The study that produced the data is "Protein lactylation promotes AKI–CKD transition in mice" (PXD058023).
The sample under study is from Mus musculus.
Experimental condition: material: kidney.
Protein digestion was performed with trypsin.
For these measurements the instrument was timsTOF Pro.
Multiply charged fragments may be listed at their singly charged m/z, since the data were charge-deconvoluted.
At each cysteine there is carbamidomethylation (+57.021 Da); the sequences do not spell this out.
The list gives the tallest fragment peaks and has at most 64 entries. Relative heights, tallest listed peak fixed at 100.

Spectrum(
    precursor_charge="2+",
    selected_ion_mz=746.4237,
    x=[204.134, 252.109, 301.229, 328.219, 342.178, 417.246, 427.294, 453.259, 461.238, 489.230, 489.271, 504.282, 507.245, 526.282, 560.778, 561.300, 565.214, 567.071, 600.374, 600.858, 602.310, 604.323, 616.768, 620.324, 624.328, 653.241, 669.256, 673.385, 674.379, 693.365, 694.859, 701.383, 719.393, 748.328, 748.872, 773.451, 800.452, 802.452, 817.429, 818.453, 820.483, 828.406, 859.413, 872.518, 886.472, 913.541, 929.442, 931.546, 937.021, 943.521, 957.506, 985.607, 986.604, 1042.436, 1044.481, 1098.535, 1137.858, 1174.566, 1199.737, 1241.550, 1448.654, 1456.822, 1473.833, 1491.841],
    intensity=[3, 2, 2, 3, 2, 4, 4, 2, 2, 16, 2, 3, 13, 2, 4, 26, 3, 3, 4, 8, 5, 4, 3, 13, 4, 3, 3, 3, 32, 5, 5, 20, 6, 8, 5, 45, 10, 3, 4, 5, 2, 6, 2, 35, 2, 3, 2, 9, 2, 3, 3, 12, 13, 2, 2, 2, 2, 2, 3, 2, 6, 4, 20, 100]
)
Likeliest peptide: EYK[hydroxyisobutyryl]LVVLGSGGVGK, probability 0.45; alternatively EYK[hydroxyisobutyryl]LVVIGSGGVGK, probability 0.45
Mass alone cannot separate the I and L versions.
Fragment annotation for the first candidate:
ion	m/z
y2+	204.13
y5+	417.25
internal K[hydroxyisobutyryl]LV	427.29
b3-H2O+	489.23
y6+	504.28
b3+	507.25
y7+	561.30
y12++	600.37
b4-H2O+	602.31
b4+	620.32
b13++	673.39
y8+	674.38
b5-H2O+	701.38
b5+	719.39
y9+	773.45
b6-H2O+	800.45
b6+	818.45
y10+	872.52
b7-H2O+	913.54
b7+	931.55
y11+	985.61
y11+ isotope	986.60
y12+	1199.74
p+	1491.84